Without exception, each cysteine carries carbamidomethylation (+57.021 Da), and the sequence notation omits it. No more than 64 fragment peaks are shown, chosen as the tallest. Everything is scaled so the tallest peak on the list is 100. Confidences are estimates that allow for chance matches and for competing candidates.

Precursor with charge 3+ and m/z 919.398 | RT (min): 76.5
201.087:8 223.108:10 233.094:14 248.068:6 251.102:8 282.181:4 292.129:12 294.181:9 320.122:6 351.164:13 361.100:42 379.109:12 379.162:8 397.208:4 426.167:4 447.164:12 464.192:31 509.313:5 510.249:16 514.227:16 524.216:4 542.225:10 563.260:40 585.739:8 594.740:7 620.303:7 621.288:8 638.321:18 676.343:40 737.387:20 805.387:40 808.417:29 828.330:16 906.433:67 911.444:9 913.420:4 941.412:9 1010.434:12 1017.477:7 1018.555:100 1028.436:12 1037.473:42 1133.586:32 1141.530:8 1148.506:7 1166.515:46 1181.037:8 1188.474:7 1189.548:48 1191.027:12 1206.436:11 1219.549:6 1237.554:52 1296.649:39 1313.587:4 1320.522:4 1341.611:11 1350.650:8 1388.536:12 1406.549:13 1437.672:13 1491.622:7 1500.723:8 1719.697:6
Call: MSCPSCPDRDISIAEMTELVCER [confident]
PTMs: only the fixed ones
Molecular formula: C109H182N32O41S5
Theoretical neutral mass: 2755.1744 Da
Intensity explained: 54%
Cleavages seen: 14 of 22
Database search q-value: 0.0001
Measured neutral mass: 2755.172 Da
Peak assignments: 201.09 (int(AE)), 233.09 (int(MT)), 248.07 (int(SC)), 361.10 (b3-H2O+), 379.11 (b3+), 447.16 (y3-NH3+), 464.19 (y3+), 563.26 (y4+), 676.34 (y5+), 805.39 (y6+), 906.43 (y7+), 911.44 (y15++), 1017.48 (y17++), 1037.47 (y8+), 1148.51 (y9-H2O+), 1166.52 (y9+), 1181.04 (y20-NH3++), 1189.55 (y20++), 1206.44 (b10+), 1219.55 (y10-H2O+), 1237.55 (y10+), 1350.65 (y11+), 1388.54 (b12-H2O+), 1406.55 (b12+), 1437.67 (y12+), 1719.70 (b15+)

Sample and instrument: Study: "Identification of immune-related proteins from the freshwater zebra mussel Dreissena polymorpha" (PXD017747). Sample: Dreissena polymorpha. Cleavage enzyme: trypsin. Which instrument? Q Exactive HF.